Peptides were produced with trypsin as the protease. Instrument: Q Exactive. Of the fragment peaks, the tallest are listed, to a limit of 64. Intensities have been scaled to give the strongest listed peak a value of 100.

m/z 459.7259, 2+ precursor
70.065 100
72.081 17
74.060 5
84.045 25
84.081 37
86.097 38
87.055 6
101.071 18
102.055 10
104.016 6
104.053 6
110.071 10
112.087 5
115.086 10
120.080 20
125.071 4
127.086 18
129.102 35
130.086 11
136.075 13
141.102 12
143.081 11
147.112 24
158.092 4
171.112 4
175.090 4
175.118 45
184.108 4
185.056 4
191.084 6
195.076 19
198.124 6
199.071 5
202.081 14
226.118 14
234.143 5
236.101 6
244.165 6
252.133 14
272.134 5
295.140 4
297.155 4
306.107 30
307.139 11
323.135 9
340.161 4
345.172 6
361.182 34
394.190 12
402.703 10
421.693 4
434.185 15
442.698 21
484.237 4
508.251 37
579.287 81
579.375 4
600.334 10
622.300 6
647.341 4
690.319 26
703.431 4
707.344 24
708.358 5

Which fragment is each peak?
70.07 [imm P], 84.05 [imm E-H2O], 87.06 [a1], 101.07 [imm Q], 102.06 [imm E], 112.09 [imm R-NH3], 120.08 [imm F], 158.09 [y1-NH3], 175.12 [y1], 184.11 [a2], 195.08 [b2-NH3], 198.12 [int PQ-CO], 226.12 [int PQ], 297.16 [int PQA], 323.14 [b3-NH3], 340.16 [b3], 345.17 [y6-H2O²⁺], 361.18 [y3], 394.19 [y7-NH3²⁺], 402.70 [y7²⁺], 508.25 [y4], 579.29 [y5], 690.32 [y6-NH3], 707.34 [y6]

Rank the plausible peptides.
NPQAFGER
Match confidence: confident, 99%

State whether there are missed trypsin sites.
Count: 0.

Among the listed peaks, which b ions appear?
b3.